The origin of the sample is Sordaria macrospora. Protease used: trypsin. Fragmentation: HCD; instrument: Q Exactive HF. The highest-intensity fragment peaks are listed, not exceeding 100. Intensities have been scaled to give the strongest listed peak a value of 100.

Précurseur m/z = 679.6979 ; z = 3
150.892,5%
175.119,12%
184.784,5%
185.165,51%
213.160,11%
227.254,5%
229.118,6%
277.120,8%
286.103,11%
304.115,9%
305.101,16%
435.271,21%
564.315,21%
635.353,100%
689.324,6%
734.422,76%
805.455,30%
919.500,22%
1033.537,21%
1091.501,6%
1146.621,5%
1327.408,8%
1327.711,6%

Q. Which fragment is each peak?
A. y1 = 175.119, a2 = 185.165, b2 = 213.160, internal EV = 229.118, internal FE = 277.120, internal SSE-H2O = 286.103, internal SSE = 304.115, y3 = 435.271, y4 = 564.315, y5 = 635.353, y6 = 734.422, y7 = 805.455, y8 = 919.500, y9 = 1033.537, y10 = 1146.621

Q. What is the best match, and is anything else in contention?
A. LVSSEVFELNNAVAELFR - high, 99%

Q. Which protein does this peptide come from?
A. Nucleoporin NUP82 (SMACR_05282, A0A8S8ZLS3), residues 680 to 697.